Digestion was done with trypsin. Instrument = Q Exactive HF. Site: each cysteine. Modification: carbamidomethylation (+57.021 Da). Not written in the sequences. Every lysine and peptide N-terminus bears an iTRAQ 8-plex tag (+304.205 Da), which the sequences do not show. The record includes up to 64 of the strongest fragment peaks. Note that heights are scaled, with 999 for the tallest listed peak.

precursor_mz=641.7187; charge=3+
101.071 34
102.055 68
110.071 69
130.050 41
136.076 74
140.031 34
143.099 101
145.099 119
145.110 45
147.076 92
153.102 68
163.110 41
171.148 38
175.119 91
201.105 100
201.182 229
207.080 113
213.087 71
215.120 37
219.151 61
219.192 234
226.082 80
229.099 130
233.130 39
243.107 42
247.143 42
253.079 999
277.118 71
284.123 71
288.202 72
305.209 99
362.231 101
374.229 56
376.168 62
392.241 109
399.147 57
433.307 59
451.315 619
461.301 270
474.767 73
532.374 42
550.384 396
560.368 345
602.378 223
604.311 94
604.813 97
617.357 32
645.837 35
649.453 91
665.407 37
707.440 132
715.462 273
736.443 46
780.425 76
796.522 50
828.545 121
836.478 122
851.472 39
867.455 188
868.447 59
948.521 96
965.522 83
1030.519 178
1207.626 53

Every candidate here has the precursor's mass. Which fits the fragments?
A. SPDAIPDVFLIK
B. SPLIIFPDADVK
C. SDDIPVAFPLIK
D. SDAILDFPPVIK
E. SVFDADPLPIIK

Answer: B
Per candidate, the matched b and y ions number 2 for A, 11 for B, 3 for C, 2 for D and 2 for E.

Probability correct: 99%
Interpreted peaks:
y1: 451.32
y2: 550.38
y3: 665.41
y4: 736.44
y5: 851.47
y6: 948.52
y6^2: 474.77
b1: 392.24
b3: 602.38
b4: 715.46
b5: 828.55
y1-18: 433.31
y2-18: 532.37
a2: 461.30
int(PDA): 284.12
int(PDAD): 399.15
intact tag: 305.21
Apparently also in the isolation window: GVVFEENQVAGTPMFVVK/4 at m/z 640.61, with b3 560.37, y3 649.45, y4 796.52, b5 836.48, b6 965.52, b8 1207.63